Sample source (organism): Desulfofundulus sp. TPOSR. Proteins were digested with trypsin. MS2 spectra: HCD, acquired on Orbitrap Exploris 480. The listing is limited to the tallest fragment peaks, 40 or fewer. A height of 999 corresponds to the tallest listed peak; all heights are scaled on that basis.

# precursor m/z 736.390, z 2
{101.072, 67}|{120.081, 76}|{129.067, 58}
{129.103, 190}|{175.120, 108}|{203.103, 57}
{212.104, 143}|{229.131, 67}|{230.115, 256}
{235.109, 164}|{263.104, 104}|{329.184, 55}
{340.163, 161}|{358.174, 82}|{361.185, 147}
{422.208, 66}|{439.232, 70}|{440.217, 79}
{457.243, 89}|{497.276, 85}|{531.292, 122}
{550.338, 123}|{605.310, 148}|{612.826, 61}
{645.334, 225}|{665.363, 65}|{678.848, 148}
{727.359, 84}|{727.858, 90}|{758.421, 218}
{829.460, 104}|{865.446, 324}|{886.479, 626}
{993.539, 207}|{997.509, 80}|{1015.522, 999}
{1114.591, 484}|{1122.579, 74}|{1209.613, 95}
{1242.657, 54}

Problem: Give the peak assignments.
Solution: 101.072 (a2); 129.067 (b2); 175.120 (y1); 212.104 (b3-18); 230.115 (b3); 329.184 (internal TQV); 340.163 (b4-18); 358.174 (b4); 361.185 (y3); 439.232 (b5-18); 440.217 (b5-17); 457.243 (b5); 531.292 (y5); 612.826 (y12-18(2+)); 645.334 (y6); 758.421 (y7); 829.460 (y8); 886.479 (y9); 997.509 (y10-18); 1015.522 (y10); 1114.591 (y11); 1242.657 (y12)

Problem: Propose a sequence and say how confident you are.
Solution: GATQVEGAINGIGER
Est. probability: 0.90

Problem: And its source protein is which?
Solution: 2-isopropylmalate synthase (leuA, A0A6N7IPZ7, Desulfofundulus thermobenzoicus), residues 221 to 235.

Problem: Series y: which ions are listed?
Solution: y1, y3, y5, y6, y7, y8, y9, y10, y11 and y12.

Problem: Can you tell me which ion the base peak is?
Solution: The identity of the m/z 1015.522 peak is y10: the last 10 residues (EGAINGIGER), charge 1+.